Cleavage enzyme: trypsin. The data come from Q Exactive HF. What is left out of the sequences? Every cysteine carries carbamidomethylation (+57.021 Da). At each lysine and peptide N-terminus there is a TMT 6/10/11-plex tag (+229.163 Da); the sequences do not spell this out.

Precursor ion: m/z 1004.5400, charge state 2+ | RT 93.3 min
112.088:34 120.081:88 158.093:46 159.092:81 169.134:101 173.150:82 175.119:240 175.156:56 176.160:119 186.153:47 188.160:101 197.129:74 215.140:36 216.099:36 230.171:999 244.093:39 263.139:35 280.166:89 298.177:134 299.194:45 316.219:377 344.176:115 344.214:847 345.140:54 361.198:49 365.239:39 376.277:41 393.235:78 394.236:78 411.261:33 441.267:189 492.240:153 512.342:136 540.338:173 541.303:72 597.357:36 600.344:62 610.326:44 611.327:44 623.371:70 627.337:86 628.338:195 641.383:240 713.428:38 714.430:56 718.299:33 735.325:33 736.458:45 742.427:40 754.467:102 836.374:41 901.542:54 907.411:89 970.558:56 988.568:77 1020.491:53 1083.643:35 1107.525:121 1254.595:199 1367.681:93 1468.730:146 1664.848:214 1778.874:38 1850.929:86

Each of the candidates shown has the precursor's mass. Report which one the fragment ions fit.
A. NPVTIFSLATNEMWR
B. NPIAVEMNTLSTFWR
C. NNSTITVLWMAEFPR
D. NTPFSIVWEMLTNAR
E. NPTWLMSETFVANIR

Answer: A, NPVTIFSLATNEMWR.

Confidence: 90%
Labelled peaks: 112.088 is imm. R-NH3 | 120.081 is imm. F | 158.093 is y1-NH3 | 159.092 is imm. W | 169.134 is internal PV-CO | 175.119 is y1 | 197.129 is internal PV | 215.140 is internal TI | 216.099 is internal TN | 230.171 is whole tag | 244.093 is internal NE | 280.166 is internal PVT-H2O | 298.177 is internal PVT | 316.219 is a1 | 344.176 is y2-NH3 | 344.214 is b1 | 345.140 is internal TNE | 361.198 is y2 | 411.261 is internal PVTI | 441.267 is b2 | 492.240 is y3 | 512.342 is a3 | 540.338 is b3 | 623.371 is b4-H2O | 641.383 is b4 | 718.299 is y5-NH3 | 735.325 is y5 | 736.458 is b5-H2O | 754.467 is b5 | 836.374 is y6 | 901.542 is b6 | 907.411 is y7 | 970.558 is b7-H2O | 988.568 is b7 | 1020.491 is y8 | 1083.643 is b8-H2O | 1107.525 is y9 | 1254.595 is y10 | 1367.681 is y11 | 1468.730 is y12 | 1664.848 is y14